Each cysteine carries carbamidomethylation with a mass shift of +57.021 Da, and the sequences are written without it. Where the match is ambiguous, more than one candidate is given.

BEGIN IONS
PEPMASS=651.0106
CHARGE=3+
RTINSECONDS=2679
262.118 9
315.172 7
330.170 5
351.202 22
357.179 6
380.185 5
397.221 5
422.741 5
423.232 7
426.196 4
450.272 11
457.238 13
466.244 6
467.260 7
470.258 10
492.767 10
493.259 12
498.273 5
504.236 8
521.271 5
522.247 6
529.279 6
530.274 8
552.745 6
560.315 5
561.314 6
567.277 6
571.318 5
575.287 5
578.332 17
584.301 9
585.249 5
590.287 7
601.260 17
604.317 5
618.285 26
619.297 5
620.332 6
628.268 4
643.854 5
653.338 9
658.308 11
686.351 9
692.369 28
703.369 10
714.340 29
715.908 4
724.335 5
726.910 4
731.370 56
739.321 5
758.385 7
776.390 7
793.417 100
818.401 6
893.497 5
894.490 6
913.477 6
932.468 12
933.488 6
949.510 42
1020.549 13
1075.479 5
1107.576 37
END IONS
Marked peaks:
351.202 → y3
450.272 → y4
578.332 → y5
692.369 → y6
793.417 → y7
949.510 → y9
1020.549 → y10
1107.576 → y11
262.118 → b2
504.236 → b4
618.285 → b5
731.370 → b6
776.390 → y7-NH3
932.468 → y9-NH3
601.260 → b5-NH3
714.340 → b6-NH3
913.477 → b8-H2O
357.179 → int NIE
470.258 → int IENL
Peptide: FNIENLLSAGVTNQVFGK [near certain]
Theoretical neutral mass: 1950.0211 Da
Precursor error: -5.7 ppm
Explained intensity: 61%
Measured neutral mass: 1950.010 Da
Order not fixed by the main ion series: F1-N2, I3-E4, G10-V11, F16-K18

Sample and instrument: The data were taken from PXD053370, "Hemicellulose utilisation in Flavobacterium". The origin of the sample is Flavobacterium sp. F52. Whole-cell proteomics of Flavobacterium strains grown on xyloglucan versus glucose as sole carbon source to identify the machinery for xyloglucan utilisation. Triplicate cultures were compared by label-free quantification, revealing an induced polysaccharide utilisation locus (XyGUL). Recorded for this sample: strain: DSM2064 (UW101); material: whole cells; medium: minimal A medium with xyloglucan. Peptides were generated by digestion with trypsin. Instrument for these spectra: Orbitrap Fusion.